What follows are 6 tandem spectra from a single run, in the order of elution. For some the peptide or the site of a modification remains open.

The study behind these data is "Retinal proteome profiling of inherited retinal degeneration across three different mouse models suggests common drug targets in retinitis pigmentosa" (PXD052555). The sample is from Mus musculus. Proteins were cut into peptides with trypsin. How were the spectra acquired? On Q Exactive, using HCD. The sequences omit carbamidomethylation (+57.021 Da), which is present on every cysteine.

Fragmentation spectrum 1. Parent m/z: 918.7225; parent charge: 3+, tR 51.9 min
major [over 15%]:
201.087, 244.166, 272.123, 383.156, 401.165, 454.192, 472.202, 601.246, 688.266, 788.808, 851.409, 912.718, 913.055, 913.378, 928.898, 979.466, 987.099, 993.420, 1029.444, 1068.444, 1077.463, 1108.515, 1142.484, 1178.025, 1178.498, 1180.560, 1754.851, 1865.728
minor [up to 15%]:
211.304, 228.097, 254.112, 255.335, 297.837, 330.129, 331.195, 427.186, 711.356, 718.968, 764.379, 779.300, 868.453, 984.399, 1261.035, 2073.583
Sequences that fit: {"EAAEAEPAEPSSPAAEAEGASASSTSSPK, carrying a calcium ion in place of two protons (+37.947 Da) at an undetermined site": "low"}
Neutral mass: 2753.146 Da
Annotated peaks: y23++ (1077.463), b2 (201.087), p-NH3+++ (913.055), y11 (979.466), b5 (472.202), y12 (1108.515), b4-H2O (383.156), y20++ (928.898), b3 (272.123), b4 (401.165), y23-H2O++ (1068.444), y9 (851.409), y2 (244.166), b6 (601.246), p-H2O+++ (912.718), b5-H2O (454.192), y21++ (993.420), y21-H2O++ (984.399), y8 (764.379), internal EAE (330.129), y3 (331.195), b3-H2O (254.112)

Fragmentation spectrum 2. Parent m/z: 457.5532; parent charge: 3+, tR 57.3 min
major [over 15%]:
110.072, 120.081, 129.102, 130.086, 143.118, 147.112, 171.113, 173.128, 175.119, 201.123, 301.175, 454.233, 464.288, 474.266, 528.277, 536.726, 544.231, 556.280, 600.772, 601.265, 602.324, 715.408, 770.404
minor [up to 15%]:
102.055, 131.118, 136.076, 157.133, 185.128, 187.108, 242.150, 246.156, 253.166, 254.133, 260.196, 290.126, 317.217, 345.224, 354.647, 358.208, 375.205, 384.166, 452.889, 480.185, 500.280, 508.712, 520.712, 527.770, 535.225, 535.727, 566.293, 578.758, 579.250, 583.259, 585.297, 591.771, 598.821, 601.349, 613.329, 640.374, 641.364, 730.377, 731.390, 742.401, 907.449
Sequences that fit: {"GILAADESTGSIAK, carrying a calcium ion in place of two protons (+37.947 Da) at an undetermined site": "low"}
Neutral mass: 1369.638 Da
Annotated peaks: a2 (143.118), y1-H2O (129.102), y1-NH3 (130.086), y1 (147.112), y12++ (600.772), y2-NH3 (201.123), y11++ (544.231), b2 (171.113), y12-H2O++ (591.771), immonium E (102.055), y11-H2O++ 13C (535.727), y11-H2O++ (535.225), y10++ (508.712)

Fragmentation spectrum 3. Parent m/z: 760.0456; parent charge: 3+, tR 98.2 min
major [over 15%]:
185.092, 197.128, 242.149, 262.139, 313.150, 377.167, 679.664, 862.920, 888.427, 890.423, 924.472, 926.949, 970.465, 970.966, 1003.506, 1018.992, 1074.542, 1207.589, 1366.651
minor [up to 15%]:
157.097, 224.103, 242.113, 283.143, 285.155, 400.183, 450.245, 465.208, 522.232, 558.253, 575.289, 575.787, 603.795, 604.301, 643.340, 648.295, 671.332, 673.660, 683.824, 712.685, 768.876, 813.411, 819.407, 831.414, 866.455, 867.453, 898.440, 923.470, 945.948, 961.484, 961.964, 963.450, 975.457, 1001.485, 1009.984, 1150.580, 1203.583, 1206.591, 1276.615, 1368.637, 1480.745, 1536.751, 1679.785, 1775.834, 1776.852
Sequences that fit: {"AAVPSGASTGIYEALELRDN(+0.98)DK": "high"}
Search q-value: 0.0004; Neutral mass: 2277.115 Da
Annotated peaks: y19++ (1018.992), y19+++ (679.664), y18++ 13C (970.966), y2 (262.139), y18++ (970.465), y17++ (926.949), y11 (1366.651), internal VP (197.128), internal PSGA (313.150), y15++ (862.920), y9 (1074.542), internal PS (185.092), y3 (377.167), b3 (242.149), y7 (890.423), y8 (1003.506), internal PS-CO (157.097), y10 (1203.583), y19-H2O++ (1009.984), internal PSG (242.113), y13++ (768.876), y13 (1536.751), internal PSG-H2O (224.103), y14++ (819.407), y11++ (683.824), y20+++ (712.685), internal PSGAS (400.183), y5 (648.295), y16++ (898.440)

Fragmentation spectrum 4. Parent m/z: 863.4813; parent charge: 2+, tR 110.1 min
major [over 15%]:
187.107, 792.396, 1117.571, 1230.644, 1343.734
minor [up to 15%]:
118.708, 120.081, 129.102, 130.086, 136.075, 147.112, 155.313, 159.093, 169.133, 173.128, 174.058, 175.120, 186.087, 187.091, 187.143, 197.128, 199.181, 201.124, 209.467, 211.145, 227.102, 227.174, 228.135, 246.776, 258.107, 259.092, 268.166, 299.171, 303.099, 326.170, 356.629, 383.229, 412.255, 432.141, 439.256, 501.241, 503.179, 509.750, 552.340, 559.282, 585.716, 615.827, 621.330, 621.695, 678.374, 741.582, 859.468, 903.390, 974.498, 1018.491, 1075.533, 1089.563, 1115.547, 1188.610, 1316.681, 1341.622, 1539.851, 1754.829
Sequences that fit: {"HIADLAGNPEVILPVPA": "fairly high"}
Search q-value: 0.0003; Neutral mass: 1724.948 Da
Annotated peaks: y2 (187.107), b8 (792.396), b13 (1343.734), b11 (1117.571), b12 (1230.644), b11++ (559.282), b15 (1539.851), b10++ (509.750), b10 (1018.491), y4 (383.229), internal PE (227.102), internal PV-CO (169.133), b12++ (615.827), internal PEV (326.170), internal PV (197.128), a11 (1089.563), internal LP (211.145), internal PEVIL (552.340), b6 (621.330), internal IL-CO (199.181), internal PEVI (439.256), y3-H2O (268.166), b10-NH3++ (501.241), internal IL (227.174)

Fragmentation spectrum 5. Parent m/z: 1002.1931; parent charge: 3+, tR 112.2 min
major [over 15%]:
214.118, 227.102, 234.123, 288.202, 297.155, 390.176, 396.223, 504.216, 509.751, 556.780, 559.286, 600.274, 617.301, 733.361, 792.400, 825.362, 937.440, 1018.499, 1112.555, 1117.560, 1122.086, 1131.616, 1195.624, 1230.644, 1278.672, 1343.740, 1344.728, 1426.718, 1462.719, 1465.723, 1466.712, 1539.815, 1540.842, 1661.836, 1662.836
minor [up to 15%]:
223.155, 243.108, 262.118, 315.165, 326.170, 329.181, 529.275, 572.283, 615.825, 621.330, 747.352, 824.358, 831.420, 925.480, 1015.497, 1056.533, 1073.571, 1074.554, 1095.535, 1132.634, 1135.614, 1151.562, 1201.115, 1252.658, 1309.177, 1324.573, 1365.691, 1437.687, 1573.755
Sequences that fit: unknown
Neutral mass: 3003.557 Da

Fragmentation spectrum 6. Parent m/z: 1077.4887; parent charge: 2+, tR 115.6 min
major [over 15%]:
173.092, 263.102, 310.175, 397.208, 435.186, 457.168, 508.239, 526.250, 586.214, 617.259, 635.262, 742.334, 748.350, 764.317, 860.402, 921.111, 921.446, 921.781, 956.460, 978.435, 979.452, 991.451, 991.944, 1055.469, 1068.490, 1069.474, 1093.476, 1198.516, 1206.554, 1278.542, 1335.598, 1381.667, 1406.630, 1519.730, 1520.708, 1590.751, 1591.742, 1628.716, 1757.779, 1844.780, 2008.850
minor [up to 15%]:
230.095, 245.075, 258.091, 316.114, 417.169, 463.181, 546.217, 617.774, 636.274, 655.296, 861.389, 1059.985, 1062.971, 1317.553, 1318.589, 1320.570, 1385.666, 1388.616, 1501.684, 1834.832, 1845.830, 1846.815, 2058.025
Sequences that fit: {"TAFDEAIAELDTLSEESYK + a sodium ion in place of a proton (+21.982 Da) (site open)": "fairly high"}
Protein's organism: Mus musculus; Neutral mass: 2152.963 Da
Annotated peaks: y12 (1406.630), y3 (397.208), b11 (1198.516), p-H2O++ (1068.490), y8 (956.460), b6 (635.262), y6 (742.334), y11 (1335.598), y2 (310.175), y15++ (860.402), y13 (1519.730), b6-H2O (617.259), y14 13C (1591.742), y10 (1206.554), b2 (173.092), b16 (1757.779), y4 (526.250), y14 (1590.751), b4 (435.186), y4-H2O (508.239), b7 (748.350), y9 (1093.476), internal FD (263.102), b15 (1628.716), y17++ (991.451), b17 (1844.780), y13-H2O (1501.684), internal AFDE (463.181), b5-H2O (546.217), y11-NH3 (1318.589), y16 (1834.832), internal DE (245.075), y12-H2O (1388.616), b4-H2O (417.169), y5 (655.296), internal DEA (316.114)